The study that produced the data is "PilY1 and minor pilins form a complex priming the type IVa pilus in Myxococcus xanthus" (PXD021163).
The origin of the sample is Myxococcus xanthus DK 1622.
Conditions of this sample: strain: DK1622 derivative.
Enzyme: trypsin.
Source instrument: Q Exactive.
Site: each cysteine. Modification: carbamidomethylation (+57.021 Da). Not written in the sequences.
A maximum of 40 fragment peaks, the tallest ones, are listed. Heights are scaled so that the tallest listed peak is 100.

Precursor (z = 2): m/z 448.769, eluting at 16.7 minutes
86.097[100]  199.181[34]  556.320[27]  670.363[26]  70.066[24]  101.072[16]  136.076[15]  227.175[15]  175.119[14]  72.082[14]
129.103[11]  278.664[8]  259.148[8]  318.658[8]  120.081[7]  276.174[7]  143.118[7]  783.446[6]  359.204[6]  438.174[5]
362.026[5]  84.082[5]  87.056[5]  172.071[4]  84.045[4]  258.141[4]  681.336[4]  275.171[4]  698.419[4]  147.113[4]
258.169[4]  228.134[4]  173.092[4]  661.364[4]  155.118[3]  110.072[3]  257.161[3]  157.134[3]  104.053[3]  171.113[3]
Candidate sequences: {"ILNPNAVR": "almost certain, 99%"}
PTMs: none; Formula: C39H69N13O11; Intensity explained: 67%; Backbone bonds with an ion: 4 of 7; Organism: Myxococcus xanthus; Precursor neutral mass: 895.523 Da; Residues whose order the peaks leave open: P4-V7
Peak identities:
Imm-L/I	86.10
a2	199.18
y5	556.32
y6	670.36
Imm-P	70.07
b2	227.18
y1	175.12
Imm-V	72.08
y5 2+	278.66
int AV-CO	143.12
y7	783.45
Imm-N	87.06
int LN	228.13
y2-NH3	257.16
int AV	171.11